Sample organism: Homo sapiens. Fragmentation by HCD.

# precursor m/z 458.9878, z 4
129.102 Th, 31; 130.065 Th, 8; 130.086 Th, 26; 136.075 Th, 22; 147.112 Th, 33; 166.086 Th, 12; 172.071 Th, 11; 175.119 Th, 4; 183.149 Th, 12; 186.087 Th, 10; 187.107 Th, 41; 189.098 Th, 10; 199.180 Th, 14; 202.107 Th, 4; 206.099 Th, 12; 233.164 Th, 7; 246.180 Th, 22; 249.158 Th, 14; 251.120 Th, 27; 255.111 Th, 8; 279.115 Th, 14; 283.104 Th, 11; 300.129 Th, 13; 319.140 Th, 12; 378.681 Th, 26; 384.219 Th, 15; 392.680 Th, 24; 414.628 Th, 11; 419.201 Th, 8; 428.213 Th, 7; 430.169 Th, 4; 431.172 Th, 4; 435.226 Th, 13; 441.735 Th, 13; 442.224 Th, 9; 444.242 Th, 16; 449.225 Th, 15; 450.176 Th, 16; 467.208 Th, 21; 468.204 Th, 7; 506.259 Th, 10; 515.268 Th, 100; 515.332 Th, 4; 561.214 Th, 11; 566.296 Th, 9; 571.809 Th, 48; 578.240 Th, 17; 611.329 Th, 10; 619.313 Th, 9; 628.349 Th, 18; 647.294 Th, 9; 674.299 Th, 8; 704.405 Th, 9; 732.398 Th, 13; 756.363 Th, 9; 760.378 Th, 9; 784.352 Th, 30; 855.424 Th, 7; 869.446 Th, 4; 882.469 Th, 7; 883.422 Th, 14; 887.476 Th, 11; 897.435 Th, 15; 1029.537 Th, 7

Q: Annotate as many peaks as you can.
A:
147.112: y1
246.180: y2
611.329: y5
384.219: y6++
882.469: y7
441.735: y7++
1029.537: y8
515.268: y8++
571.809: y9++
628.349: y10++
279.115: b2
450.176: b4
578.240: b5
129.102: y1-H2O
130.086: y1-NH3
506.259: y8-H2O++
561.214: b5-NH3
674.299: b6-NH3
251.120: a2
172.071: int. NG
186.087: int. GQ
300.129: int. NGQ
319.140: int. FNG
419.201: int. FDR

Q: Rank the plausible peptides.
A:
- MFNGQLLFDRPMHVK (prob. 99%)

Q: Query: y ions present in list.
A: y1, y2, y5, y6, y7, y8, y9 and y10.

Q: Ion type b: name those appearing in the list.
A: b2, b4 and b5.